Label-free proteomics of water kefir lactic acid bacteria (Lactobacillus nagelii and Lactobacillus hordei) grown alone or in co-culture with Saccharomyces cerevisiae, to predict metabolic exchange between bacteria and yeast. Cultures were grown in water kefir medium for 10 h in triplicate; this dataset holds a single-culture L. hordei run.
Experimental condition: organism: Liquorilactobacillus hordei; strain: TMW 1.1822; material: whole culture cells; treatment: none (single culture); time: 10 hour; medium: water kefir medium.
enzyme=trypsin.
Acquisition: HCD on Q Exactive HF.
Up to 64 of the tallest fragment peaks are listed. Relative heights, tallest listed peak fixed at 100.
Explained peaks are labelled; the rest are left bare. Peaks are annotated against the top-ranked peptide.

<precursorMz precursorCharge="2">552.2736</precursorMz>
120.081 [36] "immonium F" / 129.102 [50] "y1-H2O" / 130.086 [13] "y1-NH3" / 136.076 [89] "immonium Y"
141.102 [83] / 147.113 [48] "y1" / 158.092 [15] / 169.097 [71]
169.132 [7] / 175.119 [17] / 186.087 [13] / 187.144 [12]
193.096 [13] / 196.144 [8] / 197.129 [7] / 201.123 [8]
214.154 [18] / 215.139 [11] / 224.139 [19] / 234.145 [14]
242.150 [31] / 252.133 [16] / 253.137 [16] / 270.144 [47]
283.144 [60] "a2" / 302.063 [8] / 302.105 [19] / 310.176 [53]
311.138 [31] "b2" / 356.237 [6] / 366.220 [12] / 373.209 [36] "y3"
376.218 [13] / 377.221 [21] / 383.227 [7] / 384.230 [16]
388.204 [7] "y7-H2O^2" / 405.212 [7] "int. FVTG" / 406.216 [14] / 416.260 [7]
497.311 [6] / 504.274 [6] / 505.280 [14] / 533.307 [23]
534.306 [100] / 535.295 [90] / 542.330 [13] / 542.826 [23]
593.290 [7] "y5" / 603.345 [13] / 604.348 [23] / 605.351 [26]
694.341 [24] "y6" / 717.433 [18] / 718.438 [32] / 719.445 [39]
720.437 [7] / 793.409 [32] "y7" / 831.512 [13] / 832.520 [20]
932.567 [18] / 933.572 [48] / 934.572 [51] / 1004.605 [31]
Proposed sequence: YFVTGYPEK
Confidence: secure
Alternative assignments: none
PTMs: none
Molecular formula: C54H74N10O15